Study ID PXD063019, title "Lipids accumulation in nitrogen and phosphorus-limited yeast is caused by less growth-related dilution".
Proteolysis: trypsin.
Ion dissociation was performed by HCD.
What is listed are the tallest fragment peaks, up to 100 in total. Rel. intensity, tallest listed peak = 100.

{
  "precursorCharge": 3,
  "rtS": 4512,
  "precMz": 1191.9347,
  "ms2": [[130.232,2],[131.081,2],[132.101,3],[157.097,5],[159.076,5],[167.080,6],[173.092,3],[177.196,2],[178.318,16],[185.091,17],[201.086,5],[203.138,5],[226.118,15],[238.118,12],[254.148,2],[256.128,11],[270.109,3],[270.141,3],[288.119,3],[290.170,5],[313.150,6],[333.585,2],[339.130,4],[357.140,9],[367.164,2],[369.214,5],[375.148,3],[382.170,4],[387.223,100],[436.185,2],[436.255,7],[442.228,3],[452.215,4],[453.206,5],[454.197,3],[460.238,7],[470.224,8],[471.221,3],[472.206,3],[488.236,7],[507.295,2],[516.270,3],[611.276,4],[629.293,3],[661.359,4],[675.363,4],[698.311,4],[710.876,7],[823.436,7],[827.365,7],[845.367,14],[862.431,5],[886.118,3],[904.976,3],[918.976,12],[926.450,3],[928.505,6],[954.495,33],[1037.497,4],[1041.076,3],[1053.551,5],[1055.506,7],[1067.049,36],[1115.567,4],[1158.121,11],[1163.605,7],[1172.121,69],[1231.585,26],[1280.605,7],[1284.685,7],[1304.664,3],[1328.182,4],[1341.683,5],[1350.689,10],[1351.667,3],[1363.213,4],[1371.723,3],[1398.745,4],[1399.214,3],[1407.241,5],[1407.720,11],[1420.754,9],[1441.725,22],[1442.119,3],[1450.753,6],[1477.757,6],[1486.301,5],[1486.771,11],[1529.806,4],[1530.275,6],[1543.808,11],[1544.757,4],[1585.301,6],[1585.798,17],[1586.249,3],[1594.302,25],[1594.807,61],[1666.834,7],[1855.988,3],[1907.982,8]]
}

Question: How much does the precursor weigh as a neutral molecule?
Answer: That works out to 3572.782 Da: (m/z − 1.00728) × 3.

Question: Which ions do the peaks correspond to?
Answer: 132.101: y1 | 203.138: y2 | 290.170: y3 | 387.223: y4 | 516.270: y5 | 1231.585: y13 | 1666.834: y17 | 1543.808: y31²⁺ | 201.086: b2 | 288.119: b3 | 375.148: b4 | 488.236: b5 | 1304.664: b13 | 1441.725: b14 | 862.431: b17²⁺ | 918.976: b18²⁺ | 1907.982: b19 | 954.495: b19²⁺ | 1067.049: b21²⁺ | 1115.567: b22²⁺ | 1172.121: b23²⁺ | 1284.685: b25²⁺ | 1328.182: b26²⁺ | 1371.723: b27²⁺ | 1407.241: b28²⁺ | 1450.753: b29²⁺ | 1594.302: b32²⁺ | 369.214: y4-H2O | 1486.771: y30-NH3²⁺ | 270.109: b3-H2O | 357.140: b4-H2O | 470.224: b5-H2O | 1163.605: b23-NH3²⁺ | 1363.213: b27-NH3²⁺ | 1477.757: b30-NH3²⁺ | 1585.301: b32-H2O²⁺ | 1585.798: b32-NH3²⁺ | 173.092: a2 | 460.238: a5 | 131.081: int(SA-CO) | 157.097: int(PS-CO) | 159.076: int(SA) | 167.080: int(PS-H2O) | 185.091: int(PS) | 226.118: int(PQ) | 238.118: int(PSA-H2O) | 256.128: int(PSA) | 313.150: int(PQS) | 436.255: int(PQPL) | 471.221: int(PQSSA) | 1594.807: b32²⁺ isotope

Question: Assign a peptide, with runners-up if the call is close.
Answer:
* AESSLPGPLPHFAHPNALAPQPLPQSSASASEPSAL: 99%

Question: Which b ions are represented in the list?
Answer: b2, b3, b4, b5, b13, b14, b17, b18, b19, b21, b22, b23, b25, b26, b27, b28, b29 and b32.